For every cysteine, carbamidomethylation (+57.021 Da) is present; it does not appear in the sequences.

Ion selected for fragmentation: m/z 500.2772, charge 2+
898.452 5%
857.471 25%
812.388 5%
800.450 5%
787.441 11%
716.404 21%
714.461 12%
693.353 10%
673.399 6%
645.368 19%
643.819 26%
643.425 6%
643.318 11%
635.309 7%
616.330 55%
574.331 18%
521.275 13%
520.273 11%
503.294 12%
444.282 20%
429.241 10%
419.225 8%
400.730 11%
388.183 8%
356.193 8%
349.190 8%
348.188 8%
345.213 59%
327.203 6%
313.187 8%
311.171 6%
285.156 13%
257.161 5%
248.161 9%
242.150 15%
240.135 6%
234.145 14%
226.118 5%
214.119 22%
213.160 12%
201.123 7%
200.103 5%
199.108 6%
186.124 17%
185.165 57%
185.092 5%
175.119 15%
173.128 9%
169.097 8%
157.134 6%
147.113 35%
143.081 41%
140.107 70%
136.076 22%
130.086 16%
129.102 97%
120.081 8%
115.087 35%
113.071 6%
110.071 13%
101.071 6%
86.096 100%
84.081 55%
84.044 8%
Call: AAGK[Propionyl]GDVPTK 90%
Formula: C43H74N12O15; Monoisotopic mass: 998.5397 Da; Precursor error: +0.2 ppm; Explained intensity: 41%; Species: Homo sapiens; Observed mass: 998.540 Da; Residues whose order the peaks leave open: G5-D6
Ions assigned: 147.113 -> y1, 248.161 -> y2, 345.213 -> y3, 444.282 -> y4, 616.330 -> y6, 800.450 -> y7, 400.730 -> y7²⁺, 857.471 -> y8, 429.241 -> y8²⁺, 143.081 -> b2, 200.103 -> b3, 129.102 -> y1-H2O, 130.086 -> y1-NH3, 327.203 -> y3-H2O, 115.087 -> a2, 313.187 -> int. AGK[Propionyl], 84.081 -> Imm-K-NH3

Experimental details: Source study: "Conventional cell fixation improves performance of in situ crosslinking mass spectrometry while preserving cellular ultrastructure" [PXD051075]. The study covers Escherichia coli and Homo sapiens. enzyme=trypsin. Fragmentation: HCD; instrument: Orbitrap Eclipse.